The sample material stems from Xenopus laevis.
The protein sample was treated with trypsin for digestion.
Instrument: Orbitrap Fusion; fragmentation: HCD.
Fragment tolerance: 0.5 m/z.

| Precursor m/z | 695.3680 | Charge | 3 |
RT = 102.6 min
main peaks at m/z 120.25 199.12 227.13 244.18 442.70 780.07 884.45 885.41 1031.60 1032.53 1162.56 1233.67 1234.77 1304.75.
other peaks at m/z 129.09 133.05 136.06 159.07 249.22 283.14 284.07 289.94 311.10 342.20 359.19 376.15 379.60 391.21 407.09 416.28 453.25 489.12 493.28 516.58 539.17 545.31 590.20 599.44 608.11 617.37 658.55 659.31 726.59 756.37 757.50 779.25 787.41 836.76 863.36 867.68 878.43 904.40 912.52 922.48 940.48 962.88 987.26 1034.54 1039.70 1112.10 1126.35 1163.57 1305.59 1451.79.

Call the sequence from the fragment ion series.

Neutral precursor mass: 2083.082 Da, from m/z 695.3680 at charge 3+.

The y series is read from the C-terminus and starts from water plus a proton (19.018):
y? 416.28: +397.26 = an unresolved gap
y? 545.31: +129.03 = E
y? 658.55: +113.24 = L/I
y? 787.41: +128.86 = E
y? 884.45: +97.04 = P
y? 1031.60: +147.15 = F
y? 1162.56: +130.96 = M
y? 1233.67: +71.11 = A
y? 1304.75: +71.08 = A
y? 1451.79: +147.04 = F
The last y ion falls 632.30 short of MH+, which corresponds to an unresolved gap

The b series goes from the N-terminus, and its starting value is a proton (1.007):
b2 227.13: +226.12 = a gap that could be E + P, or L/I + L/I
b3 342.20: +115.07 = D
b? 922.48: +580.28 = an unresolved gap

Across the two ladders, b 342.20 to the complement of y 1451.79: 291.11 = a gap that could be K/Q + Y

These steps get as far as [gap 226.12]D[gap 291.11]FAAMFPELE[gap 397.26], leaving the gaps open. Read L as L or I.

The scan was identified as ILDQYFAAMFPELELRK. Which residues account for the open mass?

Gap 226.12 -> IL (226.168)
Gap 291.11 -> QY (291.122)
Gap 397.26 -> LRK (397.280)
Total: 2083.081 Da calculated, 2083.082 Da from the precursor.

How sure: 99%
Ions assigned:
120.25	immonium F
129.09	y1-H2O
136.06	immonium Y
199.12	a2
227.13	b2
342.20	b3
416.28	y3
442.70	y7^2
516.58	y8^2
539.17	y13^3
545.31	y4
617.37	y10^2
658.55	y5
726.59	y12^2
787.41	y6
884.45	y7
885.41	y7 13C
904.40	b8-H2O
922.48	b8
1031.60	y8
1032.53	y8 13C
1162.56	y9
1163.57	y9 13C
1233.67	y10
1304.75	y11
1305.59	y11 13C
1451.79	y12